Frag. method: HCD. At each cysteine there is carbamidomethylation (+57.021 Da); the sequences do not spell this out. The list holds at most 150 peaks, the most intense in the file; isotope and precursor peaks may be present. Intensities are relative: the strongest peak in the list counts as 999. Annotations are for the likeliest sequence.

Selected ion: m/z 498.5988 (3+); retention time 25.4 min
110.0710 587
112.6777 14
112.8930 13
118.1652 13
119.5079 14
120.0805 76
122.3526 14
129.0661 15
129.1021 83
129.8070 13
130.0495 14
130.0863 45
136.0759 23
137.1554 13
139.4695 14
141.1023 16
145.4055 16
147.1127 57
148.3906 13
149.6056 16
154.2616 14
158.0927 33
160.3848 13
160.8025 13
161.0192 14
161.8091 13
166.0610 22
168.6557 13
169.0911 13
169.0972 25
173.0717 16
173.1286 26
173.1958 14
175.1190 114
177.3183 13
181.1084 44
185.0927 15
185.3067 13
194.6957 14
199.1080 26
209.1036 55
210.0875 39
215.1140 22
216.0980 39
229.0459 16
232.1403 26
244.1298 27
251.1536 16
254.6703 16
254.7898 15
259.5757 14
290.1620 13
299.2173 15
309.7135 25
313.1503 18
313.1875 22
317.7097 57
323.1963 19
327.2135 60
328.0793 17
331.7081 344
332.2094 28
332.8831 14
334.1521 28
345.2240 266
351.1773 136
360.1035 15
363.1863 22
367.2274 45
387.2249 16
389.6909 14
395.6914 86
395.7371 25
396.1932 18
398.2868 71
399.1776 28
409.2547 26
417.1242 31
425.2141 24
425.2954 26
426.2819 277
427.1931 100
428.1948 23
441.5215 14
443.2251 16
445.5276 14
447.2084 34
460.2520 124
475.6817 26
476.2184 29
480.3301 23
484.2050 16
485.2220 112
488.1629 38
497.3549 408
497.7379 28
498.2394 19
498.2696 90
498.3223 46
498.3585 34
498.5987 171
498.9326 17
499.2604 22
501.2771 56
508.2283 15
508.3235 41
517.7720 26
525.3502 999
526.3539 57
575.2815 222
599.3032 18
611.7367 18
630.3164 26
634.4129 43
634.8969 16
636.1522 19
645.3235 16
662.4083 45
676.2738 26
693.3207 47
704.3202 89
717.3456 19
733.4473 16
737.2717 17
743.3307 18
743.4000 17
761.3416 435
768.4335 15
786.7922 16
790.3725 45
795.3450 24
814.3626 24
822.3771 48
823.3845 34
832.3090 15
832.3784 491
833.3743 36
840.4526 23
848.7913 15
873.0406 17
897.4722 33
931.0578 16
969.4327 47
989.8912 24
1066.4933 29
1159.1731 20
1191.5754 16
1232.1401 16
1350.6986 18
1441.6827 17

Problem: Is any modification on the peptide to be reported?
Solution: Negative.

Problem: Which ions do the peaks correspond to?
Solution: 110.0710 immonium H | 129.0661 internal-AG | 158.0927 y1-NH3 | 175.1190 y1 | 181.1084 internal-HA-CO | 209.1036 internal-HA | 215.1140 y2-NH3 | 232.1403 y2 | 299.2173 a3 | 323.1963 b6-NH3++ | 327.2135 b3 | 331.7081 b6++ | 332.2094 b6++ M+1 | 345.2240 y3 | 360.1035 internal-EDD | 367.2274 b7++ | 387.2249 b8-NH3++ | 395.7371 b8++ | 398.2868 a4 | 409.2547 b4-NH3 | 417.1242 internal-GEDD | 426.2819 b4 | 443.2251 y4-NH3 | 460.2520 y4 | 476.2184 y9-H2O++ | 485.2220 y9++ | 497.3549 a5 | 498.5987 parent+++ | 498.9326 parent+++ M+1 | 508.3235 b5-NH3 | 517.7720 b10++ | 525.3502 b5 | 526.3539 b5 M+1 | 575.2815 y5 | 634.4129 a6 | 662.4083 b6 | 704.3202 y6 | 733.4473 b7 | 743.3307 y7-H2O | 761.3416 y7 | 814.3626 y8-H2O | 832.3784 y8 | 833.3743 y8 M+1 | 969.4327 y9

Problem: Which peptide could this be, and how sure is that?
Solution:
#1 RAVVVHAGEDDLGR	secure, 99%

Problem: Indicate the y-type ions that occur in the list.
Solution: y1, y2, y3, y4, y5, y6, y7, y8 and y9.

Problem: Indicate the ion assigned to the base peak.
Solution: Assignment for m/z 525.3502: b5, i.e. the first 5 residues (RAVVV), charge 1+.